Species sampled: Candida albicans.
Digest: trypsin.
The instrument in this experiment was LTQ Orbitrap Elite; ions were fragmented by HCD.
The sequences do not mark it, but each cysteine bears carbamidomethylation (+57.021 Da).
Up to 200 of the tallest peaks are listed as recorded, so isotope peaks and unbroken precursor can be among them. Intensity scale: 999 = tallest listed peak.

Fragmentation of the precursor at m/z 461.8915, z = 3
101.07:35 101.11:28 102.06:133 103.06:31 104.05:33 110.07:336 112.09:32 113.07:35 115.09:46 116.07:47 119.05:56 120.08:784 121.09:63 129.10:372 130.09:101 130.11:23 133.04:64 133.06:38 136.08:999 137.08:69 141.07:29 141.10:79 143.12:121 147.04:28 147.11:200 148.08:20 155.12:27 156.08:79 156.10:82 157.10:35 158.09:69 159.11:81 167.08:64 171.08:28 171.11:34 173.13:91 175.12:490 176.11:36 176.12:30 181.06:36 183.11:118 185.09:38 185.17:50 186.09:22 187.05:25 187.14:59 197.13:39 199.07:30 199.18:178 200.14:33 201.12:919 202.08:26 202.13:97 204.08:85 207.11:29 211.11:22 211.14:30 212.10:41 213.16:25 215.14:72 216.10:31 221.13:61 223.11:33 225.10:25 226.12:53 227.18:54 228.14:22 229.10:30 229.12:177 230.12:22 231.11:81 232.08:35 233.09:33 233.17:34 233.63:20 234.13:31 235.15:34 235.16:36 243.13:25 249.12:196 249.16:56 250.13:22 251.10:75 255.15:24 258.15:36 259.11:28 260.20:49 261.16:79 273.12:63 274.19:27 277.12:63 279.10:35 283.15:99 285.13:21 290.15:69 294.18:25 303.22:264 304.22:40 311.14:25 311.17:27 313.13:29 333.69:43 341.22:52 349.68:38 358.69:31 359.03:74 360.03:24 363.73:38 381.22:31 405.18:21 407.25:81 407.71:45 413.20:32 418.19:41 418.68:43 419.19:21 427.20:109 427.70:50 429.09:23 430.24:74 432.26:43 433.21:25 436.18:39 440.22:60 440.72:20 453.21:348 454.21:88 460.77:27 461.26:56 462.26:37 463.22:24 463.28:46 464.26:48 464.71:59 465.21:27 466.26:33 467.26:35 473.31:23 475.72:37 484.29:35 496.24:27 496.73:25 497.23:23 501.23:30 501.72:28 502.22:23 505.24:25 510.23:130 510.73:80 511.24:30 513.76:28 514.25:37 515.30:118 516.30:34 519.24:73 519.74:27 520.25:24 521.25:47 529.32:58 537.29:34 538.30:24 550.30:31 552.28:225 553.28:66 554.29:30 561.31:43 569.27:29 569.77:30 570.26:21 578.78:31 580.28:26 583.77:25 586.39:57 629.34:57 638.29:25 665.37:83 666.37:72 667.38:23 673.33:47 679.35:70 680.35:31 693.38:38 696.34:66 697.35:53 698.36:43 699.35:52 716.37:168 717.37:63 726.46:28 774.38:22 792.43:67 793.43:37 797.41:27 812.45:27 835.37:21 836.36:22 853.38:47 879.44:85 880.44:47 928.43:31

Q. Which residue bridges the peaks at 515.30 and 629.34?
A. Peak-to-peak difference 114.04; matches asparagine (N), residue mass 114.04.

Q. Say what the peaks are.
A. y_1 +R 175.12, y_2 +K 303.22, y_4 +PD 515.30, y_4²⁺ 258.15, y_5 +N 629.34, y_6 +S 716.37, y_6²⁺ 358.69, y_7 +Y 879.44, y_7²⁺ 440.22, y_8²⁺ +F 513.76, b_2 +DI 229.12, b_4 +EF 505.24, y_1-NH3 158.09, y_6-NH3 699.35, y_6-H2O²⁺ 349.68, y_9-H2O²⁺ 569.27, y_9-NH3²⁺ 569.77, b_2-H2O 211.11, a_2 201.12, int(SN) 202.08, int(NP) 212.10, int(IE-CO) 215.14, int(YS-CO) 223.11, int(YS-H2O) 233.09, int(IE) 243.13, int(EF-CO) 249.12, int(YS) 251.10, int(EF-H2O) 259.11, int(EF) 277.12, int(FY-CO) 283.15, int(FY) 311.14, imm K 101.11, imm E 102.06, imm R-NH3 112.09, imm F 120.08, imm Y 136.08, imm F iso1 121.09, imm Y iso1 137.08, y_1 iso1 176.12, a_2 iso1 202.13, b_2 iso1 230.12, int(EF-CO) iso1 250.13, y_2 iso1 304.22, y_7²⁺ iso1 440.72, y_4 iso1 516.30, y_6 iso1 717.37, y_7 iso1 880.44

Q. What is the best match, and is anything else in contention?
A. DIEFYSNPDKR [99%]

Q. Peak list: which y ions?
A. y1, y2, y4, y5, y6, y7 and y8.